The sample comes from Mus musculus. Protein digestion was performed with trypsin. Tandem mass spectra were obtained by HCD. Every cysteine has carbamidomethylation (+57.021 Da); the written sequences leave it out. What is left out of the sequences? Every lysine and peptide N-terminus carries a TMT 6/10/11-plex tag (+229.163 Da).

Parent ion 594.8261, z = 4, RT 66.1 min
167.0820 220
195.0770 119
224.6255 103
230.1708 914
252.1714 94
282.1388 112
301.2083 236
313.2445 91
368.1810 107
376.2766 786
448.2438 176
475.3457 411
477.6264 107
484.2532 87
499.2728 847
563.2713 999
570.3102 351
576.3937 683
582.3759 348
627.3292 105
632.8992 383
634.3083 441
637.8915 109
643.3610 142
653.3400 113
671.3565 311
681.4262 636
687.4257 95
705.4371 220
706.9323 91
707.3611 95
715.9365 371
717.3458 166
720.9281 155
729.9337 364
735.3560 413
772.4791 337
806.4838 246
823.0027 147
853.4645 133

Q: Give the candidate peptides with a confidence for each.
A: AM(ox)DATLS(ph)PTKTETVK 99%

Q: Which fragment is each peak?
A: 230.17 whole tag, 301.21 b1+, 376.28 y1+, 448.24 b2+, 475.35 y2+, 499.27 b3-CH4SO+, 563.27 b3+, 570.31 b4-CH4SO+, 576.39 y3+, 582.38 y6++, 632.90 y7++, 634.31 b4+, 671.36 b5-CH4SO+, 681.43 y8++, 687.43 y4-H2O+, 705.44 y4+, 707.36 a5+, 715.94 y9-H3PO4++, 717.35 b5-H2O+, 735.36 b5+, 772.48 y10-H3PO4++, 806.48 y5+, 823.00 y11-H3PO4++

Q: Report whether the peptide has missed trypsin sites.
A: 1, C-terminal to K10.

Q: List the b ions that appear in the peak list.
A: b1, b2, b3, b4 and b5.